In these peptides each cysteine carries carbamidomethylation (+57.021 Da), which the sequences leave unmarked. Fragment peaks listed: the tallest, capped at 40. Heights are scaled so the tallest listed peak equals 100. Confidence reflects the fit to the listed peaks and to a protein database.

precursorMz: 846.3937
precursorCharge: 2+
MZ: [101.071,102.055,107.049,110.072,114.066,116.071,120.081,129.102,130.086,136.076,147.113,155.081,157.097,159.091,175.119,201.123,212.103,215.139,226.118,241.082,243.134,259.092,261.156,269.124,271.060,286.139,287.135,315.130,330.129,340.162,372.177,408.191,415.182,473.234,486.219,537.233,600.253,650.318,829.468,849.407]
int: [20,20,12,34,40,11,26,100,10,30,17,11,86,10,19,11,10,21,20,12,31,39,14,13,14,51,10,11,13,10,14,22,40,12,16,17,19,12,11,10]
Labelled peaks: y1 147.11, y2 261.16, b1 157.10, b2 286.14, b3 415.18, b4 486.22, y1-NH3 130.09, a1 129.10, internal-SAQ-H2O 269.12, internal-SAQ 287.14, internal-EAGG 315.13, internal-EEA 330.13, imm. Q 101.07, imm. E 102.06
Shortlist:
1) [+43.0058]-LEEAGGATSAQIEMNK	40%
2) something unlisted	60%
Observed mass: 1690.773 Da

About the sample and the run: The sample was obtained from Rattus norvegicus. For digestion, trypsin was used.